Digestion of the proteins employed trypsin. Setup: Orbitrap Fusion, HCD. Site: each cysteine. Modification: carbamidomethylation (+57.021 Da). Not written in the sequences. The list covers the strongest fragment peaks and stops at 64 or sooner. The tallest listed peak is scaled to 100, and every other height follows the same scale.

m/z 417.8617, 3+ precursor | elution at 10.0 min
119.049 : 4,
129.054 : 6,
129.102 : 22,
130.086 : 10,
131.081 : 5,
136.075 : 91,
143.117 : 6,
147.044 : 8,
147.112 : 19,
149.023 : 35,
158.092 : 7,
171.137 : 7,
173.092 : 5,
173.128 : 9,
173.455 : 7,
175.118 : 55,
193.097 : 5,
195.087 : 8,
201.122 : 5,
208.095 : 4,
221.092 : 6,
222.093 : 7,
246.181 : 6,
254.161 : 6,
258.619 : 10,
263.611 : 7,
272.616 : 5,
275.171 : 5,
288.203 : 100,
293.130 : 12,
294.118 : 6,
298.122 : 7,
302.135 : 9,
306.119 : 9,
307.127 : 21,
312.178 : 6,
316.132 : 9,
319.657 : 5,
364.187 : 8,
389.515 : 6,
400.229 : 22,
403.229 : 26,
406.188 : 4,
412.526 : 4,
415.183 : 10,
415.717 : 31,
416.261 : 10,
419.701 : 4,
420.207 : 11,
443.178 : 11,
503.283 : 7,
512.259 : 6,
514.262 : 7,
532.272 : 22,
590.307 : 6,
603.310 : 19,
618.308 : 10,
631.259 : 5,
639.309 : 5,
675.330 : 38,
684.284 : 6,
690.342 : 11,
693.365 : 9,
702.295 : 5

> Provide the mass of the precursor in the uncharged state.
Neutral mass = 3 × (m/z − 1.00728) = 1250.563 Da.

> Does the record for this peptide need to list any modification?
Nope.

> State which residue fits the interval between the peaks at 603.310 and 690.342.
It works out to 87.032, which fits serine (S) (residue mass 87.032).

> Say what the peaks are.
y1-NH3 = 158.09, y1 = 175.12, b4-H2O++ = 222.09, b5-H2O++ = 272.62, y2 = 288.20, b3-H2O = 306.12, b6-H2O++ = 316.13, y3 = 403.23, b4-H2O = 443.18, y4-H2O = 514.26, y4 = 532.27, y5 = 603.31, b6-H2O = 631.26, y6 = 690.34, b7-H2O = 702.30

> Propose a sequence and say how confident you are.
1. EGHHTSAEDLR (0.99)

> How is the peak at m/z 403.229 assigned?
The signal at m/z 403.229 is annotated y3: the last 3 residues (DLR), charge 1+.

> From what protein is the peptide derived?
2-dehydropantoate 2-reductase (panE, Q8XE72), residues 218 to 228.